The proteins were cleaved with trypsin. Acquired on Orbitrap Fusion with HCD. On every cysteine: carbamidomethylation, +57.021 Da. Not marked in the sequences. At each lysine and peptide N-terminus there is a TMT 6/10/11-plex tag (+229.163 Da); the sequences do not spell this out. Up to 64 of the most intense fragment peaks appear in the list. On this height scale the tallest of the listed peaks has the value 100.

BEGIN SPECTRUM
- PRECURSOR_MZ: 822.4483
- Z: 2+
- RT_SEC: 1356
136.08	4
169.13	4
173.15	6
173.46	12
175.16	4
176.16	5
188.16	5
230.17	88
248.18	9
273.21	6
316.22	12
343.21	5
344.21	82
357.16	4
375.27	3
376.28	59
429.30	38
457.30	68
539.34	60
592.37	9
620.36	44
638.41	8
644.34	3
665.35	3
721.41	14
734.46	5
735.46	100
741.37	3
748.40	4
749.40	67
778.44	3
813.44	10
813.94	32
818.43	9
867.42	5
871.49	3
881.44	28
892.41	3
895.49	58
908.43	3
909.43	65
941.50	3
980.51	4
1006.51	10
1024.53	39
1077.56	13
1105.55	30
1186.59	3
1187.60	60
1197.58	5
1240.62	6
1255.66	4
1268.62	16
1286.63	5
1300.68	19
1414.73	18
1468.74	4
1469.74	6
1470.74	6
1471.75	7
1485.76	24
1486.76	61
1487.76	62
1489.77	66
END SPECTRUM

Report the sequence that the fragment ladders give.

Precursor m/z 822.4483, charge 2+, neutral mass 1642.882 Da.

The y ions, taken from the C-terminus, build up from water plus a proton (19.018):
y1 376.28: +357.26 = K(+229.16)
y2 539.34: +163.06 = Y
y3 638.41: +99.07 = V
y4 735.46: +97.05 = P
y5 895.49: +160.03 = C(+57.02)
y6 1024.53: +129.04 = E
y7 1187.60: +163.07 = Y
y8 1300.68: +113.08 = L/I
Subtract the last y ion from the whole peptide (MH+): 343.21 = N with the terminal +229.16

b ladder from the N-terminus, baseline proton = 1.007:
b1 344.21: +343.20 = N with the terminal +229.16
b2 457.30: +113.09 = L/I
b3 620.36: +163.06 = Y
b4 749.40: +129.04 = E
b5 909.43: +160.03 = C(+57.02)
b7 1105.55: +196.12 = tentatively P + V, order unknown
b8 1268.62: +163.07 = Y
Between the last b ion and the whole peptide (MH+ - H2O): 357.26 = K(+229.16)

Match = NIYECPVYK, mass (calc.) = 1642.879 Da. The steps do not tell L from I, so the letters chosen there are not shown by the ladders.

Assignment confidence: 0.99
Fragment annotation:
- y1, 376.28
- y2, 539.34
- y3, 638.41
- y4, 735.46
- y5, 895.49
- y6, 1024.53
- y7, 1187.60
- y8, 1300.68
- b1, 344.21
- b2, 457.30
- b3, 620.36
- b4, 749.40
- b5, 909.43
- b7, 1105.55
- b8, 1268.62
- b5-17, 892.41
- a1, 316.22
- a2, 429.30
- a3, 592.37
- a4, 721.41
- a5, 881.44
- a7, 1077.56
- a8, 1240.62
- parent-18^2, 813.44
- parent-17^2, 813.94
- internal CPV, 357.16
- imm. Y, 136.08
- tag ion, 230.17